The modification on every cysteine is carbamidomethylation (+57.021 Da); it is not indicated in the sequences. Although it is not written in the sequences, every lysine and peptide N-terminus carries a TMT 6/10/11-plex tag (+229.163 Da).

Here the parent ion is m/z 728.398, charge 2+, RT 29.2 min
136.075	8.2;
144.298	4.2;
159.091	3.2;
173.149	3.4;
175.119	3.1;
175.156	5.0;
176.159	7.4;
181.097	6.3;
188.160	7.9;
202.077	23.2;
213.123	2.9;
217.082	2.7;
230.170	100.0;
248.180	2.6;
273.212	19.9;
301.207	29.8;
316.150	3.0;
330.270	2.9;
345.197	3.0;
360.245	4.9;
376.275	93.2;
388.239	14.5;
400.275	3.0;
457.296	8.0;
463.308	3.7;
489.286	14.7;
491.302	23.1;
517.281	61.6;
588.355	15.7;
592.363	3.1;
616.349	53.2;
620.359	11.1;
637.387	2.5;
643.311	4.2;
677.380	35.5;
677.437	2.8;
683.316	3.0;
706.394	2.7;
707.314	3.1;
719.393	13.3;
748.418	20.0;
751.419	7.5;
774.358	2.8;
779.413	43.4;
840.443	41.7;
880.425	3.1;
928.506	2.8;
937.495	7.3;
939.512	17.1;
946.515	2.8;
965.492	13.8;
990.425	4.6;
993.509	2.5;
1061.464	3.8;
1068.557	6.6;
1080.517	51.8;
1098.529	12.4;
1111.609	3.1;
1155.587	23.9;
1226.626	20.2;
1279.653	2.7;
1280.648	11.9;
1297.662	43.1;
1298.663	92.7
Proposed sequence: ASEVYWDK
Confidence: secure
Alternative assignments: n/a
Mods: only the fixed ones | Chemical formula: C62[13C]8H104N12[15N]2O19 | Monoisotopic mass: 1454.7811 Da | Explained intensity: 67% | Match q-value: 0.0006 | Precursor neutral mass: 1454.781 Da
Marked peaks:
136.075	8.2 Y immonium;
144.298	4.2 ?;
159.091	3.2 W immonium;
173.149	3.4 ?;
175.119	3.1 ?;
175.156	5.0 ?;
176.159	7.4 ?;
181.097	6.3 ?;
188.160	7.9 ?;
202.077	23.2 ?;
213.123	2.9 ?;
217.082	2.7 internal-SE;
230.170	100.0 whole tag;
248.180	2.6 ?;
273.212	19.9 a1;
301.207	29.8 b1;
316.150	3.0 internal-SEV;
330.270	2.9 ?;
345.197	3.0 ?;
360.245	4.9 a2;
376.275	93.2 y1;
388.239	14.5 b2;
400.275	3.0 ?;
457.296	8.0 ?;
463.308	3.7 ?;
489.286	14.7 a3;
491.302	23.1 y2;
517.281	61.6 b3;
588.355	15.7 a4;
592.363	3.1 ?;
616.349	53.2 b4;
620.359	11.1 ?;
637.387	2.5 ?;
643.311	4.2 ?;
677.380	35.5 y3;
677.437	2.8 ?;
683.316	3.0 ?;
706.394	2.7 ?;
707.314	3.1 ?;
719.393	13.3 prec-H2O++;
748.418	20.0 ?;
751.419	7.5 a5;
774.358	2.8 ?;
779.413	43.4 b5;
840.443	41.7 y4;
880.425	3.1 ?;
928.506	2.8 ?;
937.495	7.3 a6;
939.512	17.1 y5;
946.515	2.8 ?;
965.492	13.8 b6;
990.425	4.6 ?;
993.509	2.5 ?;
1061.464	3.8 ?;
1068.557	6.6 y6;
1080.517	51.8 b7;
1098.529	12.4 ?;
1111.609	3.1 ?;
1155.587	23.9 y7;
1226.626	20.2 ?;
1279.653	2.7 ?;
1280.648	11.9 ?;
1297.662	43.1 ?;
1298.663	92.7 ?

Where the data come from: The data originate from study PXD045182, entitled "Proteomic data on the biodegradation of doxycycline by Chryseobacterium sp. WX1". The analysed material came from Chryseobacterium sp. P567. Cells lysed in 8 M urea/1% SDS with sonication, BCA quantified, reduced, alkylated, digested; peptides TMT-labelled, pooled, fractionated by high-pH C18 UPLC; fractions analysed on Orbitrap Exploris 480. Sample details: strain: WX1; material: cells; time: 24 h; medium: doxycycline degradation medium. Cleaved with trypsin. MS2 spectra: HCD, acquired on Orbitrap Exploris 480.